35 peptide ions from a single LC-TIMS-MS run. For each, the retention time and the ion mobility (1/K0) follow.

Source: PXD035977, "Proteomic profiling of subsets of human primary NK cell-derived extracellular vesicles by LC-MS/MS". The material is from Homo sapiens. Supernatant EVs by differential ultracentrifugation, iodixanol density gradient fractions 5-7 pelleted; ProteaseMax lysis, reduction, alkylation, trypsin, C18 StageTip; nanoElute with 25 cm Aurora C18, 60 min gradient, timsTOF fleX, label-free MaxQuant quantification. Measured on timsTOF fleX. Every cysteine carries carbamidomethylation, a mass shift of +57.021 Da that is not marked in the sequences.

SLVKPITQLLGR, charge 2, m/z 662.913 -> 1/K0 1.019, RT 29.7 min
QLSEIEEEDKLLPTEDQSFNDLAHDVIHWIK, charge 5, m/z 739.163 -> 1/K0 0.998, RT 53.8 min
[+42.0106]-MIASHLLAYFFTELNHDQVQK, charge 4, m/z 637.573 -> 1/K0 0.867, RT 64.0 min
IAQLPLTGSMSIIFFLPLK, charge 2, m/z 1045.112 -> 1/K0 1.250, RT 64.4 min
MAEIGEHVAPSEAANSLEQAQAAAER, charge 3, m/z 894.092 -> 1/K0 1.007, RT 27.8 min
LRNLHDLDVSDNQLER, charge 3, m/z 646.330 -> 1/K0 0.892, RT 19.0 min
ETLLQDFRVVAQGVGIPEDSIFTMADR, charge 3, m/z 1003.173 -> 1/K0 1.181, RT 42.8 min
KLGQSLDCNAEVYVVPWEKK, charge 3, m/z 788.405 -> 1/K0 1.035, RT 28.1 min
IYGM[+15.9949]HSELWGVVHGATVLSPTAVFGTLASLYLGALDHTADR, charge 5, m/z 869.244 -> 1/K0 1.113, RT 63.5 min
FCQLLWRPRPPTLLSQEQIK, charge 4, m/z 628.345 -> 1/K0 0.941, RT 33.5 min
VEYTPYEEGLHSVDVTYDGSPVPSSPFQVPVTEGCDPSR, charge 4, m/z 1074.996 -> 1/K0 1.103, RT 45.0 min
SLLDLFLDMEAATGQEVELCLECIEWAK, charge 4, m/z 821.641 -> 1/K0 1.063, RT 65.7 min
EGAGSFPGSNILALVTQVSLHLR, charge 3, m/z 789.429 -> 1/K0 1.046, RT 61.4 min
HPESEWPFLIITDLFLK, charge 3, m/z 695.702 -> 1/K0 0.969, RT 64.3 min
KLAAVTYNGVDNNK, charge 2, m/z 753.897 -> 1/K0 1.044, RT 11.6 min
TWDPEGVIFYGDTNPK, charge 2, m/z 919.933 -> 1/K0 1.126, RT 39.7 min
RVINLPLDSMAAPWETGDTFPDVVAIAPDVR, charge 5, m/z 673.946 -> 1/K0 1.010, RT 56.8 min
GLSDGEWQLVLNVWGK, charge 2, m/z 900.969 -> 1/K0 1.128, RT 55.7 min
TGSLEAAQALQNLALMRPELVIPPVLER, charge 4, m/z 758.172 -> 1/K0 1.053, RT 58.2 min
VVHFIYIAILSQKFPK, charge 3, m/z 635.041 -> 1/K0 0.929, RT 41.0 min
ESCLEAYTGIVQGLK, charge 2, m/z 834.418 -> 1/K0 1.142, RT 37.8 min
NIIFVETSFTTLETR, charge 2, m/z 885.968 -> 1/K0 1.180, RT 45.4 min
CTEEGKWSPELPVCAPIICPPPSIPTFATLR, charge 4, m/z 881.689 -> 1/K0 1.073, RT 53.9 min
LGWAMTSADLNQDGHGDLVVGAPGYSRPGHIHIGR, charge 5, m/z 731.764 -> 1/K0 0.996, RT 31.2 min
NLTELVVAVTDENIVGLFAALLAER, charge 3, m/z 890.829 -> 1/K0 1.180, RT 65.8 min
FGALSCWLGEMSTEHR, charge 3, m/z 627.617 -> 1/K0 0.861, RT 38.2 min
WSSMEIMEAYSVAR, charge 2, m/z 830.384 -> 1/K0 1.073, RT 38.7 min
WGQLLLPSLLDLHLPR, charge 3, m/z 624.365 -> 1/K0 0.930, RT 56.8 min
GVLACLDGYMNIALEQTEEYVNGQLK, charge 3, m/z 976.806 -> 1/K0 1.189, RT 62.9 min
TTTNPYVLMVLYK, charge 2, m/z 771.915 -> 1/K0 1.060, RT 41.9 min
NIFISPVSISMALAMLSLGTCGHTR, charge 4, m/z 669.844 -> 1/K0 0.956, RT 63.1 min
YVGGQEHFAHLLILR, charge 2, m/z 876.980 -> 1/K0 1.170, RT 27.1 min
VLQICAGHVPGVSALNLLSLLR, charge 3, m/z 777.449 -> 1/K0 1.081, RT 56.6 min
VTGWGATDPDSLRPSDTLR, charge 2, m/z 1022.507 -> 1/K0 1.164, RT 26.5 min
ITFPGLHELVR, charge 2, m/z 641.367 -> 1/K0 0.996, RT 31.7 min